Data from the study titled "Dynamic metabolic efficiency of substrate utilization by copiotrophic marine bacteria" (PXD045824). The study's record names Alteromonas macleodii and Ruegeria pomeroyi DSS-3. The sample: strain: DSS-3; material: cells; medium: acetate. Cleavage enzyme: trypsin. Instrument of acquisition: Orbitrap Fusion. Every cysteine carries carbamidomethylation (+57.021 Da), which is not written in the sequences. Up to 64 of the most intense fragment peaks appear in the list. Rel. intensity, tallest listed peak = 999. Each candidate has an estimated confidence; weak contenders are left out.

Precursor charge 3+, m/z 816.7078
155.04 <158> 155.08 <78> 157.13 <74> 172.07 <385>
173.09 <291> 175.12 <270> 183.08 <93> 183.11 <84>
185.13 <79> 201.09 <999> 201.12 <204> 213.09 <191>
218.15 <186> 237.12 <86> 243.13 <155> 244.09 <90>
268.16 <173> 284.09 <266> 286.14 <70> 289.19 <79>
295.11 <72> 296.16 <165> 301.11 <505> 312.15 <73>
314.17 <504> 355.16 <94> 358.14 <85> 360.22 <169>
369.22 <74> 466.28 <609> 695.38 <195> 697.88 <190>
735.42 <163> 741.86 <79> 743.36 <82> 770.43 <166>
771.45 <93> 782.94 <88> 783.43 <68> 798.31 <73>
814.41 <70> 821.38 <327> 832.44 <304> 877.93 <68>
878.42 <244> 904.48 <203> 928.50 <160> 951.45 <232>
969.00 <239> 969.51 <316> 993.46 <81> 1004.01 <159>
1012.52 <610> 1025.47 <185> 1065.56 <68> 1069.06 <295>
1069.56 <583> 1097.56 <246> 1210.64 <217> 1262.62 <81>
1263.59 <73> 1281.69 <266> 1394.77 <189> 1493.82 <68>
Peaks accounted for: 155.04 -> b2-NH3+; 172.07 -> b2+; 201.12 -> y2-NH3+; 218.15 -> y2+; 284.09 -> b3-NH3+; 289.19 -> y3+; 301.11 -> b3+; 360.22 -> y4+; 770.43 -> y8+; 821.38 -> y16++; 877.93 -> y17++; 928.50 -> y10+; 951.45 -> y18++; 1065.56 -> y11+
Ranked matches:
* GNEVM[+15.9949]FLCATDEHGTPAELAAAK, near certain, 99%
Mods: oxidation on M5; Molecular formula: C103H162N28O37S2; Calculated monoisotopic mass: 2447.1097 Da; Matched intensity: 23%; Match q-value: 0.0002; Order not shown by the fragments: G1-N2, V4-M5, C8-E12, G14-T15, P16-L19, A22-K23
Apparently also in the isolation window: EAILSENEAVLALQHHTQPPPR, 3+, precursor 817.43. Ions: 175.12 -> y1+; 201.09 -> b2+; 314.17 -> b3+; 369.22 -> y3+; 466.28 -> y4+; 695.38 -> y6+; 832.44 -> y7+; 1097.56 -> y9+; 1210.64 -> y10+; 1394.77 -> y12+; 1493.82 -> y13+